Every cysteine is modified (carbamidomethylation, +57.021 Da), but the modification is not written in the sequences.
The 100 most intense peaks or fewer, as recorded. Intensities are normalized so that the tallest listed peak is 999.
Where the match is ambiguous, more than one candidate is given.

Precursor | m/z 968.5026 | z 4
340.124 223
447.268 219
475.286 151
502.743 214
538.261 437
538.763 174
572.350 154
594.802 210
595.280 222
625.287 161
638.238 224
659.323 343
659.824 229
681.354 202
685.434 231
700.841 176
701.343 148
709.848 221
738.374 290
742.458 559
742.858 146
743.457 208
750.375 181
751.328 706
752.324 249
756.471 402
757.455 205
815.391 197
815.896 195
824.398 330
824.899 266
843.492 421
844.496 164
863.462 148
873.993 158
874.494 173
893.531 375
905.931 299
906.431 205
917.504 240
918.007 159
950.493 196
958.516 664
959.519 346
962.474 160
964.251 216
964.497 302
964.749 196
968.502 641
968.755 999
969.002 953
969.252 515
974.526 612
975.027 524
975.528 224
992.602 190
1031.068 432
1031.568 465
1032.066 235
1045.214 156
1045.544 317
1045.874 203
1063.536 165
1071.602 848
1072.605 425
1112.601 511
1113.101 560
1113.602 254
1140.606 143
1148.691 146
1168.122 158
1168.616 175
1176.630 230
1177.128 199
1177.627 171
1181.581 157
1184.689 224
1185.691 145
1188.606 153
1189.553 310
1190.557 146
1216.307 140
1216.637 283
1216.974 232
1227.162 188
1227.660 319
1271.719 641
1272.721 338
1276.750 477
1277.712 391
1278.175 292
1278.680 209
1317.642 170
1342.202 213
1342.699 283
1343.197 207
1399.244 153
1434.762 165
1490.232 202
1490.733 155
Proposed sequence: SHN(+0.98)LTAIHEALETTQYLNSFSHVGAGVVHAINAIVR
ID confidence: firm, 99%
Close rivals: none close
Chemical formula: C171H268N50O53
Calculated mass: 3869.9813 Da
Error: +0.0 ppm
Explained intensity: 65%
Bond coverage: 22 of 35
Taxon: Homo sapiens
Ions assigned: b3 at 340.124 | y8^2 at 447.268 | b9^2 at 502.743 | b10^2 at 538.261 | b10^2 13C at 538.763 | y5 at 572.350 | b11^2 at 594.802 | b6 at 625.287 | b12^2 at 659.323 | b12^2 13C at 659.824 | y6 at 685.434 | b13-H2O^2 at 700.841 | b13-H2O^2 13C at 701.343 | b13^2 at 709.848 | b7 at 738.374 | y7 at 756.471 | b15-H2O^2 at 815.391 | b15-H2O^2 13C at 815.896 | b15^2 at 824.398 | b15^2 13C at 824.899 | y17^2 at 873.993 | y17^2 13C at 874.494 | y8 at 893.531 | b16^2 at 905.931 | b16^2 13C at 906.431 | y18^2 at 917.504 | y18^2 13C at 918.007 | b17^2 at 962.474 | precursor-NH3^4 at 964.251 | precursor-NH3^4 13C at 964.497 | precursor-NH3^4 13C2 at 964.749 | precursor^4 at 968.502 | precursor^4 13C at 968.755 | precursor^4 13C2 at 969.002 | precursor^4 13C3 at 969.252 | y19^2 at 974.526 | y19^2 13C at 975.027 | y19^2 13C2 at 975.528 | y9 at 992.602 | y20^2 at 1031.068 | y20^2 13C at 1031.568 | y20^2 13C2 at 1032.066 | y29^3 at 1045.214 | y29^3 13C at 1045.544 | y29^3 13C2 at 1045.874 | y21^2 at 1112.601 | y21^2 13C at 1113.101 | y21^2 13C2 at 1113.602 | y11 at 1148.691 | y22-NH3^2 at 1168.122 | y22-NH3^2 13C at 1168.616 | y22^2 at 1176.630 | y22^2 13C at 1177.128 | y22^2 13C2 at 1177.627 | b11 at 1188.606 | y34^3 at 1216.307 | y34^3 13C at 1216.637 | y34^3 13C2 at 1216.974 | y23^2 at 1227.162 | y23^2 13C at 1227.660 | y13 at 1276.750 | b12 at 1317.642 | y25^2 at 1342.202 | y25^2 13C at 1342.699 | y25^2 13C2 at 1343.197

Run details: Taxonomy: Homo sapiens. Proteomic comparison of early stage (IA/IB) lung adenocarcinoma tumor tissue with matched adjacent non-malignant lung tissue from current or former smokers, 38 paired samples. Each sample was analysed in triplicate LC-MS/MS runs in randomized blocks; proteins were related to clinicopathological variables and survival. Fragmented using HCD.